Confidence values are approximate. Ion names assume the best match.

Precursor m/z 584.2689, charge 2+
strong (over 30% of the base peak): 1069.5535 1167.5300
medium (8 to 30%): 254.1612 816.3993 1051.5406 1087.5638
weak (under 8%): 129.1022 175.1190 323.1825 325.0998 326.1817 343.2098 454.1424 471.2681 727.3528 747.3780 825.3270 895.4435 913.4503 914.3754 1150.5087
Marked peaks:
175.1190  y1 +R
343.2098  y3 +PA
471.2681  y5 +GA
747.3780  y7 +FE
914.3754  y8 +S[Phospho]
254.1612  b2 +RP
825.3270  b7
326.1817  y3-NH3
816.3993  y8-H3PO4
913.4503  y9-H3PO4
323.1825  b3-H3PO4
727.3528  b7-H3PO4
895.4435  b9-H3PO4
1167.5300  p
Possible sequences:
1. RPS[Phospho]FEGAPAR: 99%
Modified residues: phosphorylation on S3
Chemical formula: C47H75N16O17P
Mass error: -0.1 ppm
Share of listed intensity explained: 42%
Cleavages seen: 5 of 9
Source protein: Uncharacterized protein (A0A913YC05)
Location: 91-100
Residues the ladder does not order: R1-P2, F4-E5, G6-A7, P8-A9

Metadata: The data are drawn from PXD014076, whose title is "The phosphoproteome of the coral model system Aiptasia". The material is from Exaiptasia diaphana. The sample: material: whole anemones; extract: TiO2 phosphopeptide enrichment after high pH fractionation. enzyme=trypsin. Note that fragments of known charge are reported as if singly charged.